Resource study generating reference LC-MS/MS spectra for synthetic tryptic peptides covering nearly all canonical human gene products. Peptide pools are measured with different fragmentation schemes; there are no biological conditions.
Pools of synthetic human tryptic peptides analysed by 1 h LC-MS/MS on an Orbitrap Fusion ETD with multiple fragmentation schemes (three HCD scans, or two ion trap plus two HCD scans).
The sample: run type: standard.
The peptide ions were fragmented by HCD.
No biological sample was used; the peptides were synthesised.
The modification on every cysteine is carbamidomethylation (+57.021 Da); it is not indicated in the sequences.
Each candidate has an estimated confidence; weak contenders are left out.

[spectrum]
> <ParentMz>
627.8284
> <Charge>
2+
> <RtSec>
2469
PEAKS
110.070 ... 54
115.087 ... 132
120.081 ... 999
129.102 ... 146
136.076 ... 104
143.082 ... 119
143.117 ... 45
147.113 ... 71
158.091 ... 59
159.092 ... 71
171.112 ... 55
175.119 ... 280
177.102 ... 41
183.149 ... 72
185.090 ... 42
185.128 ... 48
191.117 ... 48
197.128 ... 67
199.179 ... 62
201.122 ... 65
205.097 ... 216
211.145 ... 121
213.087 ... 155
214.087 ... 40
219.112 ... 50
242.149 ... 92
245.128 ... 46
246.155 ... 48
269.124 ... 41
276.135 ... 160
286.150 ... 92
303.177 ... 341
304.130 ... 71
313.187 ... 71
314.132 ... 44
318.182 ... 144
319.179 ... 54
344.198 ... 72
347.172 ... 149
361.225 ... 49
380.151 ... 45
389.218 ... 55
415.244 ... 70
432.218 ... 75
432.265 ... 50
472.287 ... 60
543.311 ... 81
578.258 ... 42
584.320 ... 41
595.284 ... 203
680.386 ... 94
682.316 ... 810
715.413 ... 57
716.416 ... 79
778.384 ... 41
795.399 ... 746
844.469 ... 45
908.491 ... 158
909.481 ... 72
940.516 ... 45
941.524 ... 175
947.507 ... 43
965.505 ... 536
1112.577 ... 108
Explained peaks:
175.119,y1
303.177,y2
432.218,y3
595.284,y4
682.316,y5
795.399,y6
908.491,y7
965.505,y8
1112.577,y9
143.082,b2
347.172,b4
158.091,y1-NH3
286.150,y2-NH3
578.258,y4-NH3
115.087,a2
319.179,a4
143.117,internal GL-CO
171.112,internal GL
177.102,internal FG-CO
191.117,internal AF-CO
201.122,internal LS
205.097,internal FG
219.112,internal AF
276.135,internal AFG
318.182,internal FGL
389.218,internal AFGL
120.081,imm F
136.076,imm Y
Match: AAFGLLSYEQR
Confidence: confident, 99%
PTMs: none | Error: +1.4 ppm | Bonds covered: 9 of 10 | Neutral mass: 1253.642 Da